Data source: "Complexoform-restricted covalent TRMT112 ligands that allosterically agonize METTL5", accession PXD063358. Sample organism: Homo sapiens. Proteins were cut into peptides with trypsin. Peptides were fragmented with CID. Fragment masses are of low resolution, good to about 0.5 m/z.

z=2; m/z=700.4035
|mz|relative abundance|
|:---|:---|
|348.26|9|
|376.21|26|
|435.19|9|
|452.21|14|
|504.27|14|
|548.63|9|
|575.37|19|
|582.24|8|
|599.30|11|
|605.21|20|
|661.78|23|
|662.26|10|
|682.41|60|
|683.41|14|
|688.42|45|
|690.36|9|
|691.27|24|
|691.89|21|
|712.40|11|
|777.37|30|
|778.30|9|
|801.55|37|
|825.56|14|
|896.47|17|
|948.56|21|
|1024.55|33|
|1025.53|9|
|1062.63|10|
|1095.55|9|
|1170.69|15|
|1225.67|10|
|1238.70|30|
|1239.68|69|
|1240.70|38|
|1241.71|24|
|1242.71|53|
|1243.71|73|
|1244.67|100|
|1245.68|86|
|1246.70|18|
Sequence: (tmtpro)-AQALLFGGYR
Probability: 0.99
Not ruled out: none close
Calculated monoisotopic mass: 1398.7944 Da
Mass error: -1.4 ppm
Intensity explained: 32%
Bond coverage: 8 of 9
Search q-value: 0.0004
Species: Homo sapiens
Measured neutral mass: 1398.792 Da
Annotated peaks: 348.26 a1 | 376.21 b1 | 435.19 y4-NH3 | 452.21 y4 | 504.27 b2 | 575.37 b3 | 582.24 y5-NH3 | 599.30 y5 | 688.42 b4 | 691.27 parent-H2O^2+ | 712.40 y6 | 801.55 b5 | 825.56 y7 | 896.47 y8 | 948.56 b6 | 1024.55 y9 | 1025.53 y9 13C | 1062.63 b8 | 1225.67 b9